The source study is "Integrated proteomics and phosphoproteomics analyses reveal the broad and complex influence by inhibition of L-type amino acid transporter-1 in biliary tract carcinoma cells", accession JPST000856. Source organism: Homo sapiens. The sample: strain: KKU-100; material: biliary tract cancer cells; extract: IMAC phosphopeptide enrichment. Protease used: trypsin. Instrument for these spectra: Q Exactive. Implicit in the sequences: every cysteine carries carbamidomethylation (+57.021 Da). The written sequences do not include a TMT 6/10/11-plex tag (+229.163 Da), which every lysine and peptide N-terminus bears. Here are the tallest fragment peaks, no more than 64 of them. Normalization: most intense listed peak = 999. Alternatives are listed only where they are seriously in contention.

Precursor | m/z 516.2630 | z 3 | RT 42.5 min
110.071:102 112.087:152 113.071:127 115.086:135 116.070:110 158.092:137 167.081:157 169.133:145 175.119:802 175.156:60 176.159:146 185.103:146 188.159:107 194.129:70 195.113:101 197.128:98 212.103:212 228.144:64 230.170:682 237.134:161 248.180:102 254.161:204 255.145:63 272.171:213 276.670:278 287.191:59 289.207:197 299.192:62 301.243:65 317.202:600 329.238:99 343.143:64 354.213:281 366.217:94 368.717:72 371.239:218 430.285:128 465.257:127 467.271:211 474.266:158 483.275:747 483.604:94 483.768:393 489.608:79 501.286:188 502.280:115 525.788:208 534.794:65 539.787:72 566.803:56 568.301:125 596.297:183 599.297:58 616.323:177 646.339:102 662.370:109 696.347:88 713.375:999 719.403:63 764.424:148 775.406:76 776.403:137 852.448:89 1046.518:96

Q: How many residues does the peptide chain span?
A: 11 residues in total.

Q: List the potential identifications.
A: SPS[Phospho]PRPNMPVR - confident, 98%

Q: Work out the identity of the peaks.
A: 175.119 -> y1 +R, 371.239 -> y3 +PV, 502.280 -> y4 +M, 616.323 -> y5 +N, 713.375 -> y6 +P, 483.768 -> y8++ +PR, 317.202 -> b1 +S, 158.092 -> y1-NH3, 354.213 -> y3-NH3, 599.297 -> y5-NH3, 696.347 -> y6-NH3, 852.448 -> y7-NH3, 566.803 -> y10-H3PO4++, 483.275 -> b3-H3PO4, 368.717 -> b5-H3PO4++, 474.266 -> b7-H3PO4++, 539.787 -> b8-H3PO4++, 289.207 -> a1, 483.604 -> precursor-H3PO4+++, 169.133 -> int PV-CO, 197.128 -> int PV, 212.103 -> int PN, 254.161 -> int PR, 343.143 -> int PNM, 465.257 -> int PRPN, 596.297 -> int PRPNM, 112.087 -> Imm-R-NH3, 230.170 -> intact tag

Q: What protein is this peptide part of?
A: 3'-5' RNA helicase YTHDC2 (YTHDC2, Q9H6S0), residues 1279 to 1289.